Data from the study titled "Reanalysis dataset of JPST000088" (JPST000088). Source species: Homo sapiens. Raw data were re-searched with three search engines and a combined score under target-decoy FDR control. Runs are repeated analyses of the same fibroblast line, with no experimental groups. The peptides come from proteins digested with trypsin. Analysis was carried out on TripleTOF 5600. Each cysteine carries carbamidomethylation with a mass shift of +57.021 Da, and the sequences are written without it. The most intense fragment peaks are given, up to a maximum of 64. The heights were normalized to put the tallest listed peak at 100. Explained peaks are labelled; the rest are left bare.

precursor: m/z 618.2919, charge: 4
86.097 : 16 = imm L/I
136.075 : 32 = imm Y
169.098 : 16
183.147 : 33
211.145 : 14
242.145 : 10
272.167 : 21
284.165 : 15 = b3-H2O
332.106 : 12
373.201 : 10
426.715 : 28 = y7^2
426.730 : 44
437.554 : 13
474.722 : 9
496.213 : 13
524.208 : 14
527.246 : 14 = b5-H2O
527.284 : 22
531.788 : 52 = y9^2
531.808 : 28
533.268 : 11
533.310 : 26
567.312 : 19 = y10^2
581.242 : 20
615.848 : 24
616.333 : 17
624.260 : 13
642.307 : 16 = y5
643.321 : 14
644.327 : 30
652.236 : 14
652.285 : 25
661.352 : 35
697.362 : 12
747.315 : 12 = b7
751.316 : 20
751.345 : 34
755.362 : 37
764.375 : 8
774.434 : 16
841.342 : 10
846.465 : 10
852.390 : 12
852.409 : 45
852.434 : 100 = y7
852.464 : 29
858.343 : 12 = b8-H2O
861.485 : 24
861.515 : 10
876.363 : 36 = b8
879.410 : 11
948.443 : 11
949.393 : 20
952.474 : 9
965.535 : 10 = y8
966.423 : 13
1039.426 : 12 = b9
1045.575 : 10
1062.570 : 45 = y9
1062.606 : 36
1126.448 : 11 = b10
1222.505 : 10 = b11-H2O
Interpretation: STLQDSDEYSNPAPLPLDQHSR
Estimated confidence: 90%
Modifications: none; Precursor mass error: -0.9 ppm; Matched intensity: 34%; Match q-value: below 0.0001; From protein: Leupaxin (LPXN, O60711)